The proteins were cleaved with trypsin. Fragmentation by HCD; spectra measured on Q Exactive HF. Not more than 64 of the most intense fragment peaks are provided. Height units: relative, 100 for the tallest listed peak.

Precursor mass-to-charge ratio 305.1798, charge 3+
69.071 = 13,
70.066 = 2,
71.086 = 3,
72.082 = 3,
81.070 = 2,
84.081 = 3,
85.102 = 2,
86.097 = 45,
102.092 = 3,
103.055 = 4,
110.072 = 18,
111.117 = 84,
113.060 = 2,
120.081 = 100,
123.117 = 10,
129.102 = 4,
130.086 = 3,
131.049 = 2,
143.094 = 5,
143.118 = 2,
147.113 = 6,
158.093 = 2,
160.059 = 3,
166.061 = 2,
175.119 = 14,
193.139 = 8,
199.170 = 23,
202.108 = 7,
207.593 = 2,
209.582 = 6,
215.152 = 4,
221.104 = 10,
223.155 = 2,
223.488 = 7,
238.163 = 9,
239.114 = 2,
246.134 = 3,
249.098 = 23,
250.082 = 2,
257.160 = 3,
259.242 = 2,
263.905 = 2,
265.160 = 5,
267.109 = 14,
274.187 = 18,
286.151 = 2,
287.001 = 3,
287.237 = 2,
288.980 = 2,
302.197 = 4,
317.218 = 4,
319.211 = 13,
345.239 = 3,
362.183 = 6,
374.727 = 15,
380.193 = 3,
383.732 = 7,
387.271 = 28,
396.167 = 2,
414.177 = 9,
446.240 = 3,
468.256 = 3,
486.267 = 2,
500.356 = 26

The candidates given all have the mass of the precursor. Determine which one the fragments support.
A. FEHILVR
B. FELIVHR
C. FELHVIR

(A)
Series b and y, matched ions: 8 for A, 3 for B and 4 for C.

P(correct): 99%
Ion assignments: 72.082 (Imm-V), 86.097 (Imm-L/I), 110.072 (Imm-H), 120.081 (Imm-F), 158.093 (y(1)-NH3), 175.119 (y(1)), 207.593 (b(3)^2+), 239.114 (internal EH-CO), 249.098 (internal EH-H2O), 257.160 (y(2)-NH3), 267.109 (internal EH), 274.187 (y(2)), 319.211 (y(5)^2+), 362.183 (internal EHI-H2O), 374.727 (y(6)-H2O^2+), 380.193 (internal EHI), 383.732 (y(6)^2+), 387.271 (y(3)), 396.167 (b(3)-H2O), 414.177 (b(3)), 500.356 (y(4))